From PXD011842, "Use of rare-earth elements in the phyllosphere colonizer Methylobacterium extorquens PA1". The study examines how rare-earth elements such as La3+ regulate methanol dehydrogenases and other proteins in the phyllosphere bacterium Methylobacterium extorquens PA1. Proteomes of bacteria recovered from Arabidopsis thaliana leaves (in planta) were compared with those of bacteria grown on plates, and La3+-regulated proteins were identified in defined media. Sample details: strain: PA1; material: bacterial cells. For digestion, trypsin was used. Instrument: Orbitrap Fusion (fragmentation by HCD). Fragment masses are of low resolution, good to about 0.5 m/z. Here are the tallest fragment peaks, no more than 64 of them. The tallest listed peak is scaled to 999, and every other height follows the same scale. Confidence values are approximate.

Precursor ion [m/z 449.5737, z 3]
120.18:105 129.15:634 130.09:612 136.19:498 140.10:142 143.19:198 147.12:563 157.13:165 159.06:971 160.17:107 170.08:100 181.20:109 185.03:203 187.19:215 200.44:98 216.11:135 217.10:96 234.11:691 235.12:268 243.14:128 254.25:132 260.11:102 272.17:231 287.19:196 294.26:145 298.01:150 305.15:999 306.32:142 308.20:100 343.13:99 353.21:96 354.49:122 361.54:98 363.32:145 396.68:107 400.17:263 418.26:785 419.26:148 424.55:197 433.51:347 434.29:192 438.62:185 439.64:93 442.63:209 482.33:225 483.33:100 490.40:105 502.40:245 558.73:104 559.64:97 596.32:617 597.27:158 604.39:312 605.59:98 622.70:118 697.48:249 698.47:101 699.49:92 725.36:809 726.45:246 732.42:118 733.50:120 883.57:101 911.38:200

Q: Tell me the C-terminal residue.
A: Lysine [K].

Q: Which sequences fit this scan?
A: ETIRNEWIASK
Confidence: 99%
Could also be: none found

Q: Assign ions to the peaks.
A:
  147.12 y1
  234.11 y2
  305.15 y3
  418.26 y4
  604.39 y5
  733.50 y6
  424.55 y7(2+)
  502.40 y8(2+)
  558.73 y9(2+)
  129.15 y1-H2O
  216.11 y2-H2O
  287.19 y3-H2O
  596.32 b5-H2O
  725.36 b6-H2O
  363.32 b6-H2O(2+)
  159.06 imm. W
  419.26 y4 M+1
  597.27 b5-H2O M+1
  605.59 y5 M+1
  726.45 b6-H2O M+1

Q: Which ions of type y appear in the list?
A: y1, y2, y3, y4, y5, y6, y7, y8 and y9.

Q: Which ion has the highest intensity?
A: The identity of the m/z 305.15 peak is y3: the last 3 residues (ASK), charge 1+.

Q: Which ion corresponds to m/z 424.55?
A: At m/z 424.55 the ion is y7(2+), which denotes the last 7 residues (NEWIASK), charge 2+.